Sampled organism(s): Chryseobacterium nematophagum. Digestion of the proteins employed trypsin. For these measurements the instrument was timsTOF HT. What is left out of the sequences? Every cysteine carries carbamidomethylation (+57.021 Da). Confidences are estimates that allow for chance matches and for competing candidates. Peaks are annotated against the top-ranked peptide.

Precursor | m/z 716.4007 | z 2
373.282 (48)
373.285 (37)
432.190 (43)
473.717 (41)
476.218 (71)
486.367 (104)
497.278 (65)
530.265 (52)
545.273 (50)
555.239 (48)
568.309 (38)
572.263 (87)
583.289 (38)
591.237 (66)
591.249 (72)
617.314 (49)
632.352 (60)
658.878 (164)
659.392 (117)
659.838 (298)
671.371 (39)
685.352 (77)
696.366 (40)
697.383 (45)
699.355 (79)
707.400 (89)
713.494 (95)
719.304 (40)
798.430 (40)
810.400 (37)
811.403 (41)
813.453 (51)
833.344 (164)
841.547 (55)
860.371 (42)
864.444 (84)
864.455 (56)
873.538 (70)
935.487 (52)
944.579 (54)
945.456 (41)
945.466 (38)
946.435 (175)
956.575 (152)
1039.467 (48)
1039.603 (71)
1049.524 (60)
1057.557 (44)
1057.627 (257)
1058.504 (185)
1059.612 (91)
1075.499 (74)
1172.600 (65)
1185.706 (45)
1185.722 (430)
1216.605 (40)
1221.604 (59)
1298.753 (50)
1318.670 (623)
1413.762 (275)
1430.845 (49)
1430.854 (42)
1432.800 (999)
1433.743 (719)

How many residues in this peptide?
Residues: 12.

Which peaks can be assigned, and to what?
y3 +LLK at 373.28 | y4 +I at 486.37 | y6 +NI at 713.49 | y7 +Q at 841.55 | y8 +D at 956.58 | y9 +T at 1057.63 | y10 +K at 1185.72 | y11(2+) +M at 658.88 | b4 at 476.22 | b5 +D at 591.25 | b6 +Q at 719.30 | b7 +N at 833.34 | b8 +I at 946.44 | b8(2+) at 473.72 | b9(2+) +I at 530.27 | b10 +L at 1172.60 | y9-H2O at 1039.60 | y11-H2O at 1298.75 | prec-H2O(2+) at 707.40

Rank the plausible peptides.
DMKTDQNIILLK (99%)

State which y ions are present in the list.
y3, y4, y6, y7, y8, y9, y10 and y11.

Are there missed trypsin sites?
1, C-terminal to K3.

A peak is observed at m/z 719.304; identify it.
Assignment for m/z 719.304: b6, i.e. the first 6 residues (DMKTDQ), charge 1+.